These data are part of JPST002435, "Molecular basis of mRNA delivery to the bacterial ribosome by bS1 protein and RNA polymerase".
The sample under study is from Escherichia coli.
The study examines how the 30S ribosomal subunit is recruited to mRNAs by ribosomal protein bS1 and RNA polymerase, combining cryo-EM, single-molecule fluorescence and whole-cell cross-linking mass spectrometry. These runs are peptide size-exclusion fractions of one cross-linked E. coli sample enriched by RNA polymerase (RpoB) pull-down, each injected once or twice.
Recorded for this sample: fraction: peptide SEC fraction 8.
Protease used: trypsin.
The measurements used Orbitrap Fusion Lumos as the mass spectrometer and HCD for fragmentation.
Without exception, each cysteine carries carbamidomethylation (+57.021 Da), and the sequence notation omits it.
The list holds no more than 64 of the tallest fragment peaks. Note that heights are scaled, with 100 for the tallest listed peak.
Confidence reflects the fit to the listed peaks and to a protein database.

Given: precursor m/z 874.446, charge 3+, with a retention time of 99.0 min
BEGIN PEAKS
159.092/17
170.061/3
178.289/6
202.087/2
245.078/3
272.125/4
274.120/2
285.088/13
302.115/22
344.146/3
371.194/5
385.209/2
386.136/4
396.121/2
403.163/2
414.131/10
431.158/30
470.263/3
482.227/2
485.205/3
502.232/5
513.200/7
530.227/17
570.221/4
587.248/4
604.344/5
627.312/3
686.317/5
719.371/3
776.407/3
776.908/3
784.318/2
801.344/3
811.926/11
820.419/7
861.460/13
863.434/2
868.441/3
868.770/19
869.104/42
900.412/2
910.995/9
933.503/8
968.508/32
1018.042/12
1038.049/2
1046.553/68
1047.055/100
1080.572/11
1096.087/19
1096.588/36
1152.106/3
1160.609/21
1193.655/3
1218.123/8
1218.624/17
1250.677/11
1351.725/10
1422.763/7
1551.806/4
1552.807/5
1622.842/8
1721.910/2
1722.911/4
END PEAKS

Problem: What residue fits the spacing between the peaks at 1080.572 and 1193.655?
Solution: Observed 113.083, residue mass 113.084, matched to leucine or isoleucine (L/I).

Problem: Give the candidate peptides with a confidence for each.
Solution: WDEVGVDVVAEATGLFLTDETARK
Confidence: 99%

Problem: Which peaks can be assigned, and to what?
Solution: y5 = 604.34, y6 = 719.37, y7 = 820.42, y8 = 933.50, y9 = 1080.57, y10 = 1193.66, y11 = 1250.68, y12 = 1351.73, y13 = 1422.76, y14 = 1551.81, y14 2+ = 776.41, y15 = 1622.84, y15 2+ = 811.93, y16 = 1721.91, y16 2+ = 861.46, y17 2+ = 911.00, y18 2+ = 968.51, y19 2+ = 1018.04, y20 2+ = 1046.55, y21 2+ = 1096.09, y22 2+ = 1160.61, y23 2+ = 1218.12, b2 = 302.12, b3 = 431.16, b4 = 530.23, b5 = 587.25, b6 = 686.32, b7 = 801.34, b8 = 900.41, y20-NH3 2+ = 1038.05, y22-NH3 2+ = 1152.11, a2 = 274.12, a3 = 403.16, a4 = 502.23, precursor-H2O 3+ = 868.44, precursor-NH3 3+ = 868.77, int. DE = 245.08, int. GVD = 272.13, int. DEV = 344.15, int. VGVD = 371.19, int. EVGV = 385.21, Imm-W = 159.09, y14 2+ M+1 = 776.91, precursor-NH3 3+ M+1 = 869.10, y20 2+ M+1 = 1047.06, y21 2+ M+1 = 1096.59, y23 2+ M+1 = 1218.62, y14 M+1 = 1552.81, y16 M+1 = 1722.91